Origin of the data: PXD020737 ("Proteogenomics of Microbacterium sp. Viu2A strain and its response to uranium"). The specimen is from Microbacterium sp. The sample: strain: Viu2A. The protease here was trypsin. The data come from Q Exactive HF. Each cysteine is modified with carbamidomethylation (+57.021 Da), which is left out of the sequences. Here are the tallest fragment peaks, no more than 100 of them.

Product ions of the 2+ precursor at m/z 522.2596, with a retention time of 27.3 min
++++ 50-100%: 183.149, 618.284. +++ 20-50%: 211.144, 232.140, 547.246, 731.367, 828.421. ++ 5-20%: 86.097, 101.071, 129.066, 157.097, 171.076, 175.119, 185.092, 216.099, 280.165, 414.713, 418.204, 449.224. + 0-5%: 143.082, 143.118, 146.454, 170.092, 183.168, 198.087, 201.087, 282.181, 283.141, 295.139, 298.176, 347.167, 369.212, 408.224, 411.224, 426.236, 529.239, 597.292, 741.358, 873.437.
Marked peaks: y1 (175.119), y2 (232.140), y3 (347.167), y4 (418.204), y5 (547.246), y6 (618.284), y7 (731.367), y8 (828.421), y8++ (414.713), b2 (129.066), b3 (216.099), b5 (426.236), y5-H2O (529.239), y9-H2O++ (449.224), b3-H2O (198.087), b4-H2O (295.139), b5-H2O (408.224), a2 (101.071), int. SP-CO (157.097), int. PI-CO (183.149), int. SP (185.092), int. AE (201.087), int. PI (211.144), int. SPI-H2O (280.165), int. PIA (282.181), int. SPI (298.176), int. ASPI (369.212), int. PIAE (411.224), int. PIAEAD (597.292), imm(L/I) (86.097)
Peptide candidates:
* GASPIAEADGR, very strong, 99%
Modifications: none
Elemental formula: C42H70N14O17
Theoretical neutral mass: 1042.5043 Da
Error: +0.3 ppm
Intensity explained: 95%
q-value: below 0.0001
Observed mass: 1042.505 Da